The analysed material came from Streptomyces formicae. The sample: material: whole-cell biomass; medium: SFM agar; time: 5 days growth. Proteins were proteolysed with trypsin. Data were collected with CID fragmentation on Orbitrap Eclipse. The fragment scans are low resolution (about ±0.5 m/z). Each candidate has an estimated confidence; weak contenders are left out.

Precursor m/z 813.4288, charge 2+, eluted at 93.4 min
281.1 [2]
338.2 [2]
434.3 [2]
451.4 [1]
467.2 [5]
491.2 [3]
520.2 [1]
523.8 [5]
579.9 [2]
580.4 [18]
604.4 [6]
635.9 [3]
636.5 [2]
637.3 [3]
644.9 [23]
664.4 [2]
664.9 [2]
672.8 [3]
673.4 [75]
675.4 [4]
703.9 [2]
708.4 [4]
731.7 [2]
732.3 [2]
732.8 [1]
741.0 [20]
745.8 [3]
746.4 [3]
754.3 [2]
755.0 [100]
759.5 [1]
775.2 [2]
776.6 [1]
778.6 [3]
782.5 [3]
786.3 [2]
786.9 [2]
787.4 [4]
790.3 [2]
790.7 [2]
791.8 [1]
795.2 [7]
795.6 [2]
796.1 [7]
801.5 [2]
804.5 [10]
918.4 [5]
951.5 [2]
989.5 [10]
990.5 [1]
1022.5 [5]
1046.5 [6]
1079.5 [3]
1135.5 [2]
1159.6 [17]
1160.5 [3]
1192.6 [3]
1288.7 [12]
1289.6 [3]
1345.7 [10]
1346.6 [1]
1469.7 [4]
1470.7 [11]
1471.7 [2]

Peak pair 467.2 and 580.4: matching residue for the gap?
The step is 113.2; leucine or isoleucine (L/I) has residue mass 113.1 and matches it.

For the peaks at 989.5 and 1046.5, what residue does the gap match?
Spacing 57.0 -> glycine (G), residue mass 57.0.

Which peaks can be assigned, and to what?
281.1 y2 +YV, 338.2 y3 +G, 467.2 y4 +E, 580.4 y5 +L, 637.3 y6 +G, 708.4 y7 +A, 951.5 y9 +EN, 1022.5 y10 +A, 491.2 b1 +(tmtpro)-W, 604.4 b2 +I, 675.4 b3 +A, 804.5 b4 +E, 918.4 b5 +N, 989.5 b6 +A, 1046.5 b7 +G, 1159.6 b8 +L, 1288.7 b9 +E, 1345.7 b10 +G, 787.4 b4-NH3, 990.5 b6 isotope, 1160.5 b8 isotope, 1289.6 b9 isotope, 1346.6 b10 isotope

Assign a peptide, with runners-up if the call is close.
(tmtpro)-WIAENAGLEGYV, 99%